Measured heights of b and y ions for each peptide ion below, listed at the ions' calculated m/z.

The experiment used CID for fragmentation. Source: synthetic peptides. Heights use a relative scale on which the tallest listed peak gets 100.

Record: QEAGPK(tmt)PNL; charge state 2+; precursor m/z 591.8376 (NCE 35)
(246.145;4) y2
(258.108;5) b2
(329.146;8) b3
(343.198;71) y3
(350.731;1) y4²⁺
(386.167;41) b4
(399.258;7) y5²⁺
(420.742;6) b6²⁺
(427.768;18) y6²⁺
(463.287;50) y7²⁺
(469.269;21) b7²⁺
(483.220;21) b5
(526.290;100) b8²⁺
(527.808;64) y8²⁺
(700.456;5) y4
(797.508;9) y5
(840.478;25) b6
(854.530;14) y6
(925.567;12) y7
(937.530;5) b7

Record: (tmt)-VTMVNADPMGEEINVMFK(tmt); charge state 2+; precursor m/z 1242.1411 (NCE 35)
(376.276;2) y1
(430.286;8) b2
(523.344;7) y2
(561.327;9) b3
(654.385;10) y3
(660.395;9) b4
(753.453;3) y4
(774.438;10) b5
(845.475;11) b6
(867.496;10) y5
(960.502;100) b7
(961.981;9) y15²⁺
(980.580;8) y6
(1027.502;1) y16²⁺
(1078.025;6) y17²⁺
(1109.623;8) y7
(1188.595;8) b9
(1245.617;2) b10
(1295.687;9) y9
(1374.660;2) b11
(1426.727;2) y10
(1503.702;4) b12
(1523.780;85) y11
(1616.786;4) b13
(1638.807;10) y12
(1709.844;3) y13
(1730.829;2) b14
(1823.887;6) y14
(1829.897;4) b15
(1960.938;2) b16

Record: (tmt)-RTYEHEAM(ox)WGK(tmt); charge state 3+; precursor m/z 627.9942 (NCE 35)
(376.276;33) y1
(390.216;17) b4²⁺
(433.297;56) y2
(458.746;44) b5²⁺
(523.267;78) b6²⁺
(552.279;17) y7²⁺
(558.785;61) b7²⁺
(616.800;39) y8²⁺
(619.377;100) y3
(632.303;11) b8²⁺
(725.343;28) b9²⁺
(753.854;11) b10²⁺
(766.412;17) y4
(779.425;17) b4
(837.449;17) y5
(916.484;6) b5

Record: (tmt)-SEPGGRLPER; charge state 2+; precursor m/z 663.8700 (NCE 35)
(317.202;16) b1
(335.703;2) y5²⁺
(364.214;2) y6²⁺
(401.214;15) y3
(407.224;10) b6²⁺
(441.251;36) y8²⁺
(446.245;100) b2
(463.766;14) b7²⁺
(505.773;2) y9²⁺
(512.293;5) b8²⁺
(514.298;19) y4
(543.298;2) b3
(576.814;65) b9²⁺
(600.319;18) b4
(657.341;7) b5
(727.421;3) y6
(784.442;1) y7
(813.442;14) b6
(881.495;82) y8
(926.526;10) b7
(1010.538;2) y9
(1023.578;1) b8
(1152.621;70) b9

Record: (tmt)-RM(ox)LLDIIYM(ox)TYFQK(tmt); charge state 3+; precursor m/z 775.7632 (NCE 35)
(376.276;83) y1
(437.755;44) b5²⁺
(494.297;17) b6²⁺
(504.334;56) y2
(531.778;11) y6²⁺
(550.839;17) b7²⁺
(632.370;33) b8²⁺
(646.391;11) b3
(651.403;83) y3
(669.852;17) y8²⁺
(705.888;44) b9²⁺
(726.394;6) y9²⁺
(756.412;100) b10²⁺
(759.475;22) b4
(783.907;11) y10²⁺
(814.466;33) y4
(837.943;50) b11²⁺
(874.502;6) b5
(911.478;44) b12²⁺
(915.514;22) y5
(975.507;17) b13²⁺
(987.586;6) b6
(1062.549;11) y6
(1100.670;11) b7
(1225.612;11) y7
(1263.733;11) b8
(1451.781;11) y9

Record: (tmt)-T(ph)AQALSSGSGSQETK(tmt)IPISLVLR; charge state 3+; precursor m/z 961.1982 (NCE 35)
(411.184;1) b1
(587.388;1) y5
(610.280;1) b3
(681.317;2) b4
(684.961;2) y10²⁺
(749.482;1) y11²⁺
(794.401;2) b5
(797.524;8) y7
(885.538;2) y14²⁺
(910.608;3) y8
(929.054;100) y15²⁺
(986.493;1) b15²⁺
(1001.081;2) y17²⁺
(1043.035;3) b16²⁺
(1044.597;4) y18²⁺
(1101.139;3) y19²⁺
(1136.657;3) y20²⁺
(1191.620;2) b19²⁺
(1200.687;2) y21²⁺
(1236.205;14) y22²⁺
(1297.696;1) b21²⁺
(1354.238;1) b22²⁺

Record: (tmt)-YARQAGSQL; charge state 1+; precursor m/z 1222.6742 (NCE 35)
(393.234;25) b1
(464.271;26) b2
(603.310;54) y6
(620.372;77) b3
(748.430;23) b4
(759.411;18) y7
(819.467;17) b5
(830.448;23) y8
(876.489;12) b6
(963.521;51) b7
(1091.579;100) b8